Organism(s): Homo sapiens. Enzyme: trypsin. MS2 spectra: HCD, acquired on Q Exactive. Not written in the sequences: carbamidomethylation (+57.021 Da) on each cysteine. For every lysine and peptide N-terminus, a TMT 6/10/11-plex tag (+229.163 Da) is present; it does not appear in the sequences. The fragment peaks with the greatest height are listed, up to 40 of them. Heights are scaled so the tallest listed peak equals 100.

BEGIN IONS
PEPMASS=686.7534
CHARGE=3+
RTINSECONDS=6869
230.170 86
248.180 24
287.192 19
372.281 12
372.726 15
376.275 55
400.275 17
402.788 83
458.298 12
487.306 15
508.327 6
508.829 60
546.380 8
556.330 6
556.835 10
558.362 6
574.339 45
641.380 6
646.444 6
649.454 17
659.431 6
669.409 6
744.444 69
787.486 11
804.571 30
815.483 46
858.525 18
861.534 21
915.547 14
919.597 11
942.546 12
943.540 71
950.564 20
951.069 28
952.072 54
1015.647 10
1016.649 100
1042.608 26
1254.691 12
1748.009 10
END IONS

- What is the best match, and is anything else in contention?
  GLSSLGAQVPDAKK
Estimated confidence: secure

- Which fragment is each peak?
  * 230.170 = tag ion
* 287.192 = b_1
* 372.281 = a_2
* 376.275 = y_1
* 400.275 = b_2
* 402.788 = y_3++
* 487.306 = b_3
* 508.829 = y_5++
* 556.330 = b_4-H2O
* 558.362 = y_6++
* 574.339 = b_4
* 641.380 = internal PDAK
* 669.409 = b_5-H2O
* 744.444 = b_6
* 787.486 = a_7
* 804.571 = y_3
* 815.483 = b_7
* 915.547 = a_8
* 919.597 = y_4
* 943.540 = b_8
* 1016.649 = y_5
* 1042.608 = b_9
* 1254.691 = b_11

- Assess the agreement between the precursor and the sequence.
  Since the calculated m/z is 686.7557, the error works out to -3.4 ppm.

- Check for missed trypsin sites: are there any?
  1 (after K13).

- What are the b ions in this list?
  b1, b2, b3, b4, b6, b7, b8, b9 and b11.